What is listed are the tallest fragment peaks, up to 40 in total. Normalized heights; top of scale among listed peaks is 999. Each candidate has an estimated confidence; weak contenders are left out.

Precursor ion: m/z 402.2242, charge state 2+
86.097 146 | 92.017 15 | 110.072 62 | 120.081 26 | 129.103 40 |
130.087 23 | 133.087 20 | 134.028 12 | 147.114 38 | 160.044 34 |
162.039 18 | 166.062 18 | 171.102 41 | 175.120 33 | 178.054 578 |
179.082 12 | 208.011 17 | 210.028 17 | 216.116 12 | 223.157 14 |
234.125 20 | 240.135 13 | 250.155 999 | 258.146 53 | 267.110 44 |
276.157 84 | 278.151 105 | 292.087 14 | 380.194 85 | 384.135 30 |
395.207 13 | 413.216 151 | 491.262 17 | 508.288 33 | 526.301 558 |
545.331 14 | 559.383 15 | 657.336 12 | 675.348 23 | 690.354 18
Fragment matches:
147.114: y1 +K
278.151: y2 +M
413.216: b4
526.301: b5 +I
657.336: b6 +M
130.087: y1-17
395.207: b4-18
508.288: b5-18
129.103: a1
86.097: immonium L/I
Proposed sequence: [Carbamyl]-IANAIMK
Probability: 0.15
Alternative assignments: NIANIMK (confidence 0.10); LNIANMK (confidence 0.05)
Different peptides fit this precursor.

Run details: Sampled organism(s): Homo sapiens. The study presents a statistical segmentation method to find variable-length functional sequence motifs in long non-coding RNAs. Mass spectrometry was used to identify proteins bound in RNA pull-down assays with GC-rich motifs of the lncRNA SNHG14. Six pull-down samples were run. Proteins were digested with trypsin. These spectra were measured on Orbitrap Exploris 480. Charge deconvolution was applied to those fragments whose charge was readable.